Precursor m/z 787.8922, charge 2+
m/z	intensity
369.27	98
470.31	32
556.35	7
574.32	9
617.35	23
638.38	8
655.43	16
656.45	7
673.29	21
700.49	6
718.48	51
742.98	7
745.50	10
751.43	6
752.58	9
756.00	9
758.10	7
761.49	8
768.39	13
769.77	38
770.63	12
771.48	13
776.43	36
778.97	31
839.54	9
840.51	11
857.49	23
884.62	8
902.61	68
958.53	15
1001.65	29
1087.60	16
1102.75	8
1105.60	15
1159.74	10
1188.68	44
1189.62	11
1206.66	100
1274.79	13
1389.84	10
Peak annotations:
mz,ion
369.27,y(3) +PPR
470.31,y(4) +T
617.35,y(5) +F
718.48,y(6) +T
902.61,y(8) +LA
1001.65,y(9) +V
1102.75,y(10) +T
1159.74,y(11) +G
1274.79,y(12) +D
1389.84,y(13) +D
574.32,b(6)
673.29,b(7) +V
857.49,b(9) +LA
958.53,b(10) +T
1105.60,b(11) +F
1206.66,b(12) +T
700.49,y(6)-H2O
771.48,y(7)-H2O
884.62,y(8)-H2O
556.35,b(6)-H2O
655.43,b(7)-H2O
768.39,b(8)-H2O
839.54,b(9)-H2O
840.51,b(9)-NH3
1087.60,b(11)-H2O
1188.68,b(12)-H2O
778.97,p-H2O^2
Interpretation: NADDGTVLATFTPPR
Est. probability: 0.99
Modifications: none
Mass error: -2.4 ppm
Share of listed intensity explained: 81%
Backbone bonds with an ion: 10 of 14
Protein match: Stress-induced protein (DEJ46_30370, A0A5P2AYQ3)
Position in protein: 105-119

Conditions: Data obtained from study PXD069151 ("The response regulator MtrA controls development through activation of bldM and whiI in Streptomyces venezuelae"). The sample analysed here came from Streptomyces venezuelae. Experimental condition: strain: NRRL B-65442; material: mycelium from agar colonies; time: 5 days; mixed channels: wild type and mtrA deletion, each on MYM agar and R2YE agar; genome: NZ_CP018074.1. Protease used: trypsin. The measurements used Orbitrap Eclipse as the mass spectrometer and CID for fragmentation. Fragment m/z values are accurate only to about 0.5.